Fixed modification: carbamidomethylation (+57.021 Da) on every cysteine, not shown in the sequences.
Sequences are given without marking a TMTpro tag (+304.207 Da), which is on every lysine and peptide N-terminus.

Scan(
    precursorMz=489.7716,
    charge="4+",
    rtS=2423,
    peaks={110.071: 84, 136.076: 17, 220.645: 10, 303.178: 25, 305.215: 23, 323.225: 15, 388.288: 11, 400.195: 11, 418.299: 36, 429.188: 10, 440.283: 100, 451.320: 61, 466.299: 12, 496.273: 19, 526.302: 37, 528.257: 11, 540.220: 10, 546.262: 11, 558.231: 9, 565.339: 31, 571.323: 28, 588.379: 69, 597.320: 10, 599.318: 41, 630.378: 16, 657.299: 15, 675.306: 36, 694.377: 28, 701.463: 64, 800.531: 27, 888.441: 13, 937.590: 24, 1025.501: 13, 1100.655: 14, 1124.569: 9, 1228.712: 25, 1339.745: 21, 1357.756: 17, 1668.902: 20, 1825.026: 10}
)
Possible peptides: {"MYEGAYHVLHK": 0.99}
Chemical formula: C78[13C]14H140N18[15N]4O22S
Precursor mass error: -0.6 ppm
Share of listed intensity explained: 51%
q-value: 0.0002
Protein: Monoglyceride lipase (Mgll, Q8R431)
Residues: 263-273
Fragment annotation: 110.071 = imm. H, 136.076 = imm. Y, 305.215 = intact tag, 400.195 = internal YHV, 429.188 = internal GAYH, 451.320 = y(1), 571.323 = a(2), 588.379 = y(2), 599.318 = b(2), 701.463 = y(3), 800.531 = y(4), 937.590 = y(5), 1100.655 = y(6), 1228.712 = y(8), 1339.745 = y(9)-H2O, 1357.756 = y(9)

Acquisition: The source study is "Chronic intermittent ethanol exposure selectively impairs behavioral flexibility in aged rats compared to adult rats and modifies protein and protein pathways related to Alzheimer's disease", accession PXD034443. The sample was prepared from Rattus norvegicus. Experimental condition: material: hippocampus; time: young adult (8 weeks old at start); tmt mix: ethanol gavage and water gavage rats; fraction: 11. The digesting enzyme was trypsin. The instrument in this experiment was Q Exactive HF.